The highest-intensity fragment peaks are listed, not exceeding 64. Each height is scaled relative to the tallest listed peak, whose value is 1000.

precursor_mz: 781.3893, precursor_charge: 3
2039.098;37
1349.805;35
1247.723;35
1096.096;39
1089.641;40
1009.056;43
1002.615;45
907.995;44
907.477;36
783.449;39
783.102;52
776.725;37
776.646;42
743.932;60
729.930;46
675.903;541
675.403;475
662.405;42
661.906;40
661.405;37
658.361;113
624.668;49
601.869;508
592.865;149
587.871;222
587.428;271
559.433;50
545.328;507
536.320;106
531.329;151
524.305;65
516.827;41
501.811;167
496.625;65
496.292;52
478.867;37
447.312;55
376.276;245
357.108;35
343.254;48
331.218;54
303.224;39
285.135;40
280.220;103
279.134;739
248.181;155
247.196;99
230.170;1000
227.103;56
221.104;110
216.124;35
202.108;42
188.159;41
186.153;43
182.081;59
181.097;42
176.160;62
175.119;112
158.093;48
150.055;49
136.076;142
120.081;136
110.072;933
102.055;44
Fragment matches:
y1	182.08
y2	279.13
b1	587.43
b5	1002.62
b5²⁺	501.81
b6	1089.64
b6²⁺	545.33
b7²⁺	601.87
b8	1349.81
b8²⁺	675.40
b9²⁺	743.93
b6-H2O²⁺	536.32
b7-H2O²⁺	592.87
a1	559.43
EP internal	227.10
FH internal	285.14
imm E	102.06
imm H	110.07
imm F	120.08
imm Y	136.08
intact tag	230.17
b8²⁺ 13C	675.90
Peptide: [+229.1629]-K[+229.1629]PFGNSLFHM[+15.9949]EDGEPY, probability 99%
Modified residues: a TMT 6/10/11-plex tag on the N-terminus, a TMT 6/10/11-plex tag on K1 and oxidation on M10; Chemical formula: C101[13C]8H158N22[15N]2O31S; Error: +0.3 ppm; Backbone bonds with an ion: 8 of 15; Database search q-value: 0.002; Specificity: one end was not made by the enzyme

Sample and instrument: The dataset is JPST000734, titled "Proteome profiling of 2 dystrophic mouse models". Sampled organism(s): Mus musculus. The sample: strain: C57BL/6 background; material: tibialis anterior muscle; health: mixed: healthy and Duchenne muscular dystrophy models; multiplexed genotypes: wild type, mdx, mdx52 (3 mice each); fraction: IEF fraction 69. The proteins were cleaved with trypsin. Instrument used: Q Exactive. Fragmentation used: HCD.